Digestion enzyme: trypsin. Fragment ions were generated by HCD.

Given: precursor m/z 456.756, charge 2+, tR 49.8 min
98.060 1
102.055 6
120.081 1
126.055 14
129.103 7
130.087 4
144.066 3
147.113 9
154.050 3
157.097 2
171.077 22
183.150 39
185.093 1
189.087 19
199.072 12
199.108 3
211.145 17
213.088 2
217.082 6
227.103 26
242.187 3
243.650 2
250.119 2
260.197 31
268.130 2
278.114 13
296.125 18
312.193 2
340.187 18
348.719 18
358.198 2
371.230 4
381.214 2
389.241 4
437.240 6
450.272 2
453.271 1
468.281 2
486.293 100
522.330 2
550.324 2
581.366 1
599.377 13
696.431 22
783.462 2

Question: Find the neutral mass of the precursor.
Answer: Subtract 1.00728 from the m/z and multiply the result by 2: 911.497 Da.

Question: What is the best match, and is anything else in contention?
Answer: ESPLPEIK
Conf.: firm

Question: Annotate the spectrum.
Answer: 102.055 is a1, 129.103 is y1-H2O, 130.087 is y1-NH3, 147.113 is y1, 157.097 is int(SP-CO), 183.150 is int(PL-CO), 185.093 is int(SP), 189.087 is a2, 199.072 is b2-H2O, 199.108 is int(PE-CO), 211.145 is int(PL), 217.082 is b2, 227.103 is int(PE), 242.187 is y2-H2O, 243.650 is y4++, 260.197 is y2, 296.125 is b3-H2O, 340.187 is int(LPE), 348.719 is y6++, 371.230 is y3-H2O, 389.241 is y3, 437.240 is int(PLPE), 453.271 is int(LPEI), 468.281 is y4-H2O, 486.293 is y4, 550.324 is int(PLPEI), 581.366 is y5-H2O, 599.377 is y5, 696.431 is y6, 783.462 is y7

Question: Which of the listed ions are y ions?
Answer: y1, y2, y3, y4, y5, y6 and y7.

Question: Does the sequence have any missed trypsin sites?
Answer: Count: 0.

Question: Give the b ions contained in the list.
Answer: b2.

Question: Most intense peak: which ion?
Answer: m/z: 486.293 | Ion: y4 | Description: the last 4 residues (PEIK), charge 1+